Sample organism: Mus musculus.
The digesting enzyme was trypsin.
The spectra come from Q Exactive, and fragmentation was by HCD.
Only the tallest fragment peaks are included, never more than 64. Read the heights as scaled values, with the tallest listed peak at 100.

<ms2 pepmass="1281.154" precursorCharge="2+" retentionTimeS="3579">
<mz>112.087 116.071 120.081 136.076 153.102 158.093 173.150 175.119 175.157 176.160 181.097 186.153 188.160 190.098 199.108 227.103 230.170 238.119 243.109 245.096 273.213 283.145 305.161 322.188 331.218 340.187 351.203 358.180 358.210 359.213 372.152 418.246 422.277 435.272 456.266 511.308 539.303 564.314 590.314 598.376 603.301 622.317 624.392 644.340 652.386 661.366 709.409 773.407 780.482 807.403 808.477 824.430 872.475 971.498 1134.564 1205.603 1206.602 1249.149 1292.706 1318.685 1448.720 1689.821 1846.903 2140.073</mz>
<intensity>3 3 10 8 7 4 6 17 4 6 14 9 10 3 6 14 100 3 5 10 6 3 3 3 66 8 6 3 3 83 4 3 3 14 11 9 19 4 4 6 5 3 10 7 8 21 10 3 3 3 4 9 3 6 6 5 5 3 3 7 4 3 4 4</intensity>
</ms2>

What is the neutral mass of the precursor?
By the relation M = (m/z − 1.00728) × 2, M is 2560.293 Da.

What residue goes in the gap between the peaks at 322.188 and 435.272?
The interval measures 113.084 and matches leucine or isoleucine (L/I), residue mass 113.084.

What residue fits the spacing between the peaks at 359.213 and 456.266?
A residue mass of 97.053, that of proline (P), matches the observed gap of 97.053.

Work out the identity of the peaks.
[(175.119, "y1"), (322.188, "y2"), (435.272, "y3"), (564.314, "y4"), (661.366, "y5"), (824.430, "y6"), (971.498, "y7"), (1134.564, "y8"), (1205.603, "y9"), (1318.685, "y10"), (1689.821, "y13"), (359.213, "b1"), (456.266, "b2"), (603.301, "b3"), (773.407, "b5"), (872.475, "b6"), (158.093, "y1-NH3"), (305.161, "y2-NH3"), (418.246, "y3-NH3"), (644.340, "y5-NH3"), (807.403, "y6-NH3"), (539.303, "b3-CH4SO"), (652.386, "b4-CH4SO"), (709.409, "b5-CH4SO"), (808.477, "b6-CH4SO"), (1292.706, "b10-CH4SO"), (331.218, "a1"), (1249.149, "precursor-CH4SO^2"), (199.108, "internal-PE-CO"), (227.103, "internal-PE"), (243.109, "internal-NQ"), (245.096, "internal-PM[Oxidation]"), (340.187, "internal-PEL"), (358.180, "internal-PM[Oxidation]I"), (372.152, "internal-NQE"), (112.087, "imm R-NH3"), (120.081, "imm F"), (136.076, "imm Y"), (230.170, "intact tag"), (1206.602, "y9 13C")]

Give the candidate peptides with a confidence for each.
[TMT6plex]-EPM[Oxidation]IGVNQELAYFYPELFR
Certainty: very high

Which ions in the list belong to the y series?
y1, y2, y3, y4, y5, y6, y7, y8, y9, y10 and y13.

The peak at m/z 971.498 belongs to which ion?
m/z 971.498 is assigned as y7, that is, the last 7 residues (FYPELFR), charge 1+.